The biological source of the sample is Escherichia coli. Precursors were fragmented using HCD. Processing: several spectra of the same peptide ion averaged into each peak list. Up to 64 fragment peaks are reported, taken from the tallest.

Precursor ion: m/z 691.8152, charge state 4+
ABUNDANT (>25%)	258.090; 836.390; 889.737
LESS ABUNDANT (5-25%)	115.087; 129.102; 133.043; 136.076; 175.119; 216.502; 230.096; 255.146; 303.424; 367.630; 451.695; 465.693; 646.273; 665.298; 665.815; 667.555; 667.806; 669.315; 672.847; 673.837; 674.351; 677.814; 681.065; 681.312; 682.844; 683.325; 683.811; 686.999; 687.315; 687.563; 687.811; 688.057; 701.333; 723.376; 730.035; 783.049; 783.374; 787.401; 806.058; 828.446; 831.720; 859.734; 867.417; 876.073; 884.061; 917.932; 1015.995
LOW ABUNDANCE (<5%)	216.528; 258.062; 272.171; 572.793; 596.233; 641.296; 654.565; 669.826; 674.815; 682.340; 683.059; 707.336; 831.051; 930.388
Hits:
1) PC[Carbamidomethyl]C[Carbamidomethyl]C[Carbamidomethyl]RPVTC[Carbamidomethyl]QTTVC[Carbamidomethyl]RPVTC[Carbamidomethyl]VPR | 99%
Modified residues: carbamidomethylation on C2, carbamidomethylation on C3, carbamidomethylation on C4, carbamidomethylation on C9, carbamidomethylation on C14 and carbamidomethylation on C19
Theoretical neutral mass: 2763.2318 Da
Explained peaks: y21+++ 889.74, y20+++ 836.39, b2 258.09, y12++ 723.38, precursor-NH3++++ 13C2 688.06, y19+++ 13C 783.37, precursor-NH3++++ 13C 687.81, a2 230.10, precursor-NH3++++ 687.56, y13++ 787.40, y14++ 867.42, y15++ 917.93, y11++ 672.85, y19+++ 783.05, y21++++ 13C 667.81, precursor-H2O++++ 687.32, y1 175.12, y17++ 1016.00, y7 828.45, C(cam) immonium 133.04, b7++ 465.69, y21++++ 667.56, b5++ 367.63, y2-NH3 255.15, b15+++ 646.27, y9++ 572.79, b7 930.39, b9++ 596.23, y2 272.17